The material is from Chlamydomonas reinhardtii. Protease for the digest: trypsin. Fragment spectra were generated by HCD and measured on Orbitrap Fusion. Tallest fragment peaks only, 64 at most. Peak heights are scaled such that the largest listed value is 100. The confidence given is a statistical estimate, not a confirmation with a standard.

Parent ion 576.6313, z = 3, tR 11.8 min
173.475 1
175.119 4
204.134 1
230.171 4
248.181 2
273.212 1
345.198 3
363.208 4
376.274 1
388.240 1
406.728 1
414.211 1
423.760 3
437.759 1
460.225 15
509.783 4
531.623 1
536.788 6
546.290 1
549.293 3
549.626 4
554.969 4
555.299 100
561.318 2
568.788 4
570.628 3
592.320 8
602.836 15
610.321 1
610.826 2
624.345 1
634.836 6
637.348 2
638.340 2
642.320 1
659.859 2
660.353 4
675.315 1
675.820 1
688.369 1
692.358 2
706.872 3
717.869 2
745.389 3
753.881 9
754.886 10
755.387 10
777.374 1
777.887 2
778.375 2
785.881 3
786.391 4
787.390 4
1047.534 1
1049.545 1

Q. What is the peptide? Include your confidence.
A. {"[TMT6plex]-DN[Deamidated]GK[TMT6plex]M[Oxidation]DFVGNR": 0.99}

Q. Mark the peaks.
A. y1 at 175.119; whole tag at 230.171; b1 at 345.198; b4++ at 437.759; b2 at 460.225; parent-CH4SO+++ at 555.299; b6++ at 568.788; parent-H2O+++ at 570.628; y5 at 592.320; y9-CH4SO++ at 602.836; y9++ at 634.836; b7++ at 642.320